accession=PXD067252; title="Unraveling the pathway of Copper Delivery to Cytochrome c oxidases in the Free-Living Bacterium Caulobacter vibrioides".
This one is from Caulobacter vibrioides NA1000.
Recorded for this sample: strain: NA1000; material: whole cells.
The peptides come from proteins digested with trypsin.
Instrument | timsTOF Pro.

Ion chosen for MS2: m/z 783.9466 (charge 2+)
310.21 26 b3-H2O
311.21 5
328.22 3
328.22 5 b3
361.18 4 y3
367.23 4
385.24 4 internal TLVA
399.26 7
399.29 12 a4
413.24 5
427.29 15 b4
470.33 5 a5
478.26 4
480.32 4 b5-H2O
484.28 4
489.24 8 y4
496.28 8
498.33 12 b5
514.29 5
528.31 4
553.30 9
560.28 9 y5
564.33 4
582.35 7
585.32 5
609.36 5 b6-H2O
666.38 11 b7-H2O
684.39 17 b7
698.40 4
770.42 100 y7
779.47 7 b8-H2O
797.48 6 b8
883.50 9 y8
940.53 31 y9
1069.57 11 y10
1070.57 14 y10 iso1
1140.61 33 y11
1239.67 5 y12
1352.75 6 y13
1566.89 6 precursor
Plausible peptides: {"LTLVAEGLPLAQADR": 0.99}
Modified residues: none
Elemental formula: C69H119N19O22
Monoisotopic mass: 1565.8777 Da
Explained intensity: 83%
Bond coverage: 10 of 14
Order not shown by the fragments: L1-T2, P9-L10, A13-R15